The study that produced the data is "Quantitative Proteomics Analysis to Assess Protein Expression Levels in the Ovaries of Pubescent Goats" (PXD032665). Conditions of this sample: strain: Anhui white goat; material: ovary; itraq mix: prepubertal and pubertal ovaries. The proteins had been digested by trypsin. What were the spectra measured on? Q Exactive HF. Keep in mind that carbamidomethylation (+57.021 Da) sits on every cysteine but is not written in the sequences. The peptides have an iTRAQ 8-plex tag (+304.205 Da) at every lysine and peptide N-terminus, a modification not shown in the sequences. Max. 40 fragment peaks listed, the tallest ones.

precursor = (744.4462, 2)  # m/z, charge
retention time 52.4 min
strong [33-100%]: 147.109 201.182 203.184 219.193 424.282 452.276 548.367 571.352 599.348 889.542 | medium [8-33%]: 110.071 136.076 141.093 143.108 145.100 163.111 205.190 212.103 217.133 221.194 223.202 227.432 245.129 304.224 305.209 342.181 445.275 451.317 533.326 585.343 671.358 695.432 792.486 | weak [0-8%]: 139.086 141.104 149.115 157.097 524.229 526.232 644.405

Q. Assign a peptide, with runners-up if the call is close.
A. FFPPFPK
Match confidence: very strong, 99%

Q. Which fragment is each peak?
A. 451.32 y1+, 548.37 y2+, 695.43 y3+, 792.49 y4+, 889.54 y5+, 445.28 y5++, 452.28 b1+, 599.35 b2+, 424.28 a1+, 571.35 a2+, 217.13 int FP-CO, 245.13 int FP, 342.18 int FPP, 305.21 cleaved tag

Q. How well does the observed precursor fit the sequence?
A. The error is -1.3 ppm, given a calculated m/z of 744.4472.